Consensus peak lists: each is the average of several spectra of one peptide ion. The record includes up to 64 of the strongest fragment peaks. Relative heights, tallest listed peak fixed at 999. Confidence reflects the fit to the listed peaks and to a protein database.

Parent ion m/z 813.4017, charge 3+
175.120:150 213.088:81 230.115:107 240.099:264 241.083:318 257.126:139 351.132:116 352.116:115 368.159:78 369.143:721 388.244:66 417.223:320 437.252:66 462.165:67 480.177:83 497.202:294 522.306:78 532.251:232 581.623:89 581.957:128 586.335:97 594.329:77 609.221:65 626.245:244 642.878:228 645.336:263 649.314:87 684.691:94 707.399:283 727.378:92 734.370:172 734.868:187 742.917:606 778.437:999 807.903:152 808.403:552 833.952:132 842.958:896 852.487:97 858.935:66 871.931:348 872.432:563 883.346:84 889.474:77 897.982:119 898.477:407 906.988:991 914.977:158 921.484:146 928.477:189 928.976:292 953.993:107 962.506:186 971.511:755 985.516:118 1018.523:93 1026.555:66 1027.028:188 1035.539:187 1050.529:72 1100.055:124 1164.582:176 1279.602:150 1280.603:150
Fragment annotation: 175.120 is y1+; 388.244 is y3+; 437.252 is y8++; 522.306 is y10++; 586.335 is y11++; 642.878 is y12++; 707.399 is y13++; 742.917 is y14++; 778.437 is y15++; 842.958 is y16++; 906.988 is y17++; 971.511 is y18++; 1035.539 is y19++; 241.083 is b2+; 369.143 is b3+; 497.202 is b4+; 626.245 is b5+; 883.346 is b7+; 833.952 is y16-H2O++; 897.982 is y17-H2O++; 898.477 is y17-NH3++; 962.506 is y18-H2O++; 1027.028 is y19-NH3++; 351.132 is b3-H2O+; 352.116 is b3-NH3+; 480.177 is b4-NH3+; 609.221 is b5-NH3+; 213.088 is a2+; 257.126 is internal QQ
Match: Q(pyro)EQQEQEAAELQAVTAIAEGRR, probability 99%
Chemical formula: C100H164N32O39 | Matched intensity: 59% | Backbone bonds with an ion: 14 of 21 | Protein match: DNA-directed RNA polymerase subunit omega (rpoZ, P0A800) | Taxon: Escherichia coli | Order taken from the database: Q1-E2, A13-V14, T15-E19, G20-R21

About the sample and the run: The origin of the sample is Escherichia coli. Precursor fragmentation: HCD.